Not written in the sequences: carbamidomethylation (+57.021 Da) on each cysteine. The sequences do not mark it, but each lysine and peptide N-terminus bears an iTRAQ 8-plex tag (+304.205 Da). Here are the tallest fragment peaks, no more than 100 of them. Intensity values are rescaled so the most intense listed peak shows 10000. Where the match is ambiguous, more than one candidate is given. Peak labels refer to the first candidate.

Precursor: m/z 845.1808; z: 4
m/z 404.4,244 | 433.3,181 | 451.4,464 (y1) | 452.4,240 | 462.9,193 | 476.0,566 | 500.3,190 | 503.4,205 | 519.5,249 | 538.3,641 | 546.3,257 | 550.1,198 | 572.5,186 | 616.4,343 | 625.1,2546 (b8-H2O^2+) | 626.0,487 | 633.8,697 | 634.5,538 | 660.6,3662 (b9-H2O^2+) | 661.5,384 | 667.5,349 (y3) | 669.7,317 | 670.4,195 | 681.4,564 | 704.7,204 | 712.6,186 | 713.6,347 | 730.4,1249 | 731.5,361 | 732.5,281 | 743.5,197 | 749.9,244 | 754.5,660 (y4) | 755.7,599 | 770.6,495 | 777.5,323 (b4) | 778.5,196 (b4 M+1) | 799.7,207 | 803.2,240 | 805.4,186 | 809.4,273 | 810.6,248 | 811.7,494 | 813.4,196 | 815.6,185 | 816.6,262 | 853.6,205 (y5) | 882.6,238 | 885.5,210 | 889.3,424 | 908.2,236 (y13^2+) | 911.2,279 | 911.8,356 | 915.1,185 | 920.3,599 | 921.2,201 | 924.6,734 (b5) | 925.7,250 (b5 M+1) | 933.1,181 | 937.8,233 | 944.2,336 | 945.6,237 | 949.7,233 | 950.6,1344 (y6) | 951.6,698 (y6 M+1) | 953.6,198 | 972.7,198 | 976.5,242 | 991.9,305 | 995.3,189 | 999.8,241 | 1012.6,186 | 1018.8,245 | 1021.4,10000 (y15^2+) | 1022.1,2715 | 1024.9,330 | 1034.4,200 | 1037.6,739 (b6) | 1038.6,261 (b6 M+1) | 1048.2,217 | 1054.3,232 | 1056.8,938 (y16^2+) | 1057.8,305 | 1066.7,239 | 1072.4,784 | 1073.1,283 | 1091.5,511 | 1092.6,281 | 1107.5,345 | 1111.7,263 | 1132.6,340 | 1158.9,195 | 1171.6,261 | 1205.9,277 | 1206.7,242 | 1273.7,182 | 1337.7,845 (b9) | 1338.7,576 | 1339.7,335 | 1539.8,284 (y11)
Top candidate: QICAFLQTAPEQFPSEEFPVSESK
Match probability: 99%
Alternative assignments: none
Modified residues: only the fixed ones
Formula: C138[13C]14H233N35[15N]2O47S
Theoretical neutral mass: 3376.7111 Da
Precursor mass error: -5.0 ppm
Cleavages seen: 12 of 23
Measured neutral mass: 3376.694 Da

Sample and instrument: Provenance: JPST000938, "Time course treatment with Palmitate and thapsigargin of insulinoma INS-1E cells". The origin of the sample is Rattus rattus. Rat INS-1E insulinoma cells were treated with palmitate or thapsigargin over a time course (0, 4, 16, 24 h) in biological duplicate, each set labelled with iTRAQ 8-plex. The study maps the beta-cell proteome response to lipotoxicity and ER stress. Recorded for this sample: material: INS-1E insulinoma cells; strain: INS-1E. Digest: trypsin. Instrument: LTQ Orbitrap Velos; fragmentation: CID. Fragment masses are of low resolution, good to about 0.5 m/z.